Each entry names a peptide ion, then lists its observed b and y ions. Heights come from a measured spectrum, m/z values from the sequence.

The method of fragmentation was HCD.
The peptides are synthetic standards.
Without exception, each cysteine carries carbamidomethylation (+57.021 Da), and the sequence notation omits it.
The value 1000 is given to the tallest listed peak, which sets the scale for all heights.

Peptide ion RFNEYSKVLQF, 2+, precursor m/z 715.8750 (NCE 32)
Masse 166.086 Int. 310 y_1
Masse 294.145 Int. 360 y_2
Masse 407.229 Int. 90 y_3
Masse 418.220 Int. 50 b_3
Masse 463.230 Int. 90 b_7 2+
Masse 512.764 Int. 520 b_8 2+
Masse 547.262 Int. 370 b_4
Masse 569.306 Int. 320 b_9 2+
Masse 633.336 Int. 240 b_10 2+
Masse 710.326 Int. 680 b_5
Masse 797.358 Int. 930 b_6
Masse 925.453 Int. 1000 b_7
Masse 1024.521 Int. 850 b_8
Masse 1137.605 Int. 720 b_9

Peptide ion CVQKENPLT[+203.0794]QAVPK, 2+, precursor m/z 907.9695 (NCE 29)
Masse 244.166 Int. 1000 y_2
Masse 260.106 Int. 140 b_2
Masse 343.234 Int. 40 y_3
Masse 388.165 Int. 130 b_3
Masse 516.260 Int. 40 b_4
Masse 645.302 Int. 100 b_5
Masse 759.345 Int. 130 b_6
Masse 1056.594 Int. 60 y_8
Masse 1170.636 Int. 60 y_9
Masse 1299.679 Int. 50 y_10

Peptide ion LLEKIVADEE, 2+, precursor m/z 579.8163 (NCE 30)
Masse 148.060 Int. 1000 y_1
Masse 227.175 Int. 530 b_2
Masse 277.103 Int. 200 y_2
Masse 356.218 Int. 160 b_3
Masse 392.130 Int. 120 y_3
Masse 441.768 Int. 70 b_8 2+
Masse 463.167 Int. 130 y_4
Masse 484.313 Int. 210 b_4
Masse 562.235 Int. 120 y_5
Masse 597.397 Int. 330 b_5
Masse 675.320 Int. 70 y_6
Masse 696.465 Int. 420 b_6
Masse 803.415 Int. 140 y_7
Masse 882.529 Int. 530 b_8
Masse 932.457 Int. 650 y_8
Masse 1011.572 Int. 250 b_9
Masse 1045.541 Int. 210 y_9

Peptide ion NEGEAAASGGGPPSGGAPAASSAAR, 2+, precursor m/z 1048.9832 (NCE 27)
Masse 175.119 Int. 110 y_1
Masse 244.093 Int. 110 b_2
Masse 246.156 Int. 80 y_2
Masse 301.114 Int. 40 b_3
Masse 317.193 Int. 60 y_3
Masse 404.225 Int. 120 y_4
Masse 430.157 Int. 130 b_4
Masse 491.257 Int. 210 y_5
Masse 501.194 Int. 130 b_5
Masse 562.294 Int. 170 y_6
Masse 572.231 Int. 170 b_6
Masse 598.805 Int. 260 y_14 2+
Masse 633.331 Int. 30 y_7
Masse 643.268 Int. 170 b_7
Masse 655.826 Int. 10 y_16 2+
Masse 684.337 Int. 20 y_17 2+
Masse 727.853 Int. 80 y_18 2+
Masse 730.384 Int. 780 y_8
Masse 763.371 Int. 90 y_19 2+
Masse 787.322 Int. 50 b_9
Masse 798.890 Int. 120 y_20 2+
Masse 801.421 Int. 100 y_9
Masse 834.408 Int. 170 y_21 2+
Masse 844.343 Int. 100 b_10
Masse 858.443 Int. 140 y_10
Masse 898.930 Int. 30 y_22 2+
Masse 901.365 Int. 290 b_11
Masse 915.464 Int. 270 y_11
Masse 927.440 Int. 210 y_23 2+
Masse 991.962 Int. 40 y_24 2+
Masse 998.417 Int. 30 b_12
Masse 1002.496 Int. 80 y_12
Masse 1099.549 Int. 180 y_13
Masse 1182.502 Int. 60 b_14
Masse 1196.602 Int. 1000 y_14
Masse 1239.524 Int. 20 b_15
Masse 1253.623 Int. 360 y_15
Masse 1296.545 Int. 40 b_16
Masse 1310.645 Int. 300 y_16
Masse 1367.666 Int. 610 y_17
Masse 1454.698 Int. 650 y_18
Masse 1525.735 Int. 400 y_19
Masse 1535.672 Int. 30 b_19
Masse 1596.772 Int. 190 y_20
Masse 1606.709 Int. 50 b_20
Masse 1667.810 Int. 80 y_21
Masse 1693.741 Int. 20 b_21
Masse 1851.810 Int. 10 b_23
Masse 1853.874 Int. 10 y_23
Masse 1922.848 Int. 20 b_24

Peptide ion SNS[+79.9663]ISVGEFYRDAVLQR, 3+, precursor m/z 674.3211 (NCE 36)
Masse 175.119 Int. 140 y_1
Masse 202.082 Int. 110 b_2
Masse 369.081 Int. 30 b_3
Masse 416.262 Int. 30 y_3
Masse 515.330 Int. 30 y_4
Masse 584.317 Int. 90 y_9 2+
Masse 586.367 Int. 70 y_5
Masse 648.838 Int. 50 y_10 2+
Masse 677.349 Int. 540 y_11 2+
Masse 726.883 Int. 220 y_12 2+
Masse 770.399 Int. 1000 y_13 2+
Masse 826.941 Int. 140 y_14 2+

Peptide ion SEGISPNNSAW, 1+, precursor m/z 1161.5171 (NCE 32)
Masse 205.097 Int. 70 y_1
Masse 217.082 Int. 90 b_2
Masse 274.103 Int. 230 b_3
Masse 276.134 Int. 80 y_2
Masse 363.166 Int. 20 y_3
Masse 387.187 Int. 50 b_4
Masse 474.219 Int. 130 b_5
Masse 477.209 Int. 50 y_4
Masse 591.252 Int. 30 y_5
Masse 685.315 Int. 40 b_7
Masse 688.305 Int. 1000 y_6
Masse 775.337 Int. 250 y_7
Masse 799.358 Int. 40 b_8
Masse 886.390 Int. 50 b_9
Masse 945.442 Int. 10 y_9
Masse 957.427 Int. 30 b_10

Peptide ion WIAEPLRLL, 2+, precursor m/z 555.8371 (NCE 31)
Masse 132.102 Int. 40 y_1
Masse 245.186 Int. 20 y_2
Masse 300.171 Int. 200 b_2
Masse 306.216 Int. 20 y_5 2+
Masse 371.208 Int. 60 b_3
Masse 401.287 Int. 20 y_3
Masse 500.250 Int. 20 b_4
Masse 611.424 Int. 440 y_5
Masse 740.466 Int. 140 y_6
Masse 811.504 Int. 1000 y_7
Masse 924.588 Int. 130 y_8
Masse 979.572 Int. 20 b_8

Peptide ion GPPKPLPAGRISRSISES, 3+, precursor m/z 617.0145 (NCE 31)
Masse 106.050 Int. 20 y_1
Masse 155.081 Int. 380 b_2
Masse 252.134 Int. 90 b_3
Masse 380.229 Int. 50 b_4
Masse 630.339 Int. 40 y_12 2+
Masse 686.881 Int. 20 y_13 2+
Masse 735.407 Int. 1000 y_14 2+
Masse 799.455 Int. 160 y_15 2+
Masse 847.981 Int. 1000 y_16 2+